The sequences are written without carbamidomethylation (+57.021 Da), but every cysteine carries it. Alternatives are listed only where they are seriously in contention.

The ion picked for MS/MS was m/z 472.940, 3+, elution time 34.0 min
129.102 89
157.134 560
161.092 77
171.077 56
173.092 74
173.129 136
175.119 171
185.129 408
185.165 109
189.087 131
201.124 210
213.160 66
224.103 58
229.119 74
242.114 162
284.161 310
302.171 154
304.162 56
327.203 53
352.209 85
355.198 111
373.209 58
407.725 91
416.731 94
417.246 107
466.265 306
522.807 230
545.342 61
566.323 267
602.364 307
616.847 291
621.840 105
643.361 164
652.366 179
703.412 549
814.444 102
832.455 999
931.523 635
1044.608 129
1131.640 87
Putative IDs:
#1 IATSLVETGKIER [secure]
Mods: none
Molecular formula: C61H109N17O21
Explained intensity: 94%
Backbone bonds with an ion: 12 of 12
Taxon: Sulfurospirillum multivorans
Order not shown by the fragments: none
Annotated peaks:
832.455 y7
931.523 y8
157.134 a2
703.412 y6
185.129 b2
284.161 internal TSL-H2O
602.364 y5
466.265 y8²⁺
616.847 y11²⁺
566.323 y10²⁺
522.807 y9²⁺
201.124 internal SL
652.366 y12²⁺
175.119 y1
643.361 y12-H2O²⁺
302.171 internal TSL
173.129 internal SL-CO
189.087 internal TS
1044.608 y9
355.198 b4-H2O
185.165 internal LV-CO
417.246 y3
814.444 y7-H2O
416.731 y7²⁺
407.725 y7-H2O²⁺
1131.640 y10
352.209 y6²⁺
161.092 internal TS-CO
173.092 internal AT
229.119 internal VE
213.160 internal LV
545.342 y4
373.209 b4
304.162 y2
171.077 internal TS-H2O

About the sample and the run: Species in the dataset: Sulfurospirillum multivorans and Sulfurospirillum cavolei NBRC 109482. Conditions of this sample: material: cells; extract: crude extract, short SDS gel cleanup. Proteolytic enzyme: trypsin. Spectra were acquired by HCD fragmentation; the instrument was Orbitrap Fusion.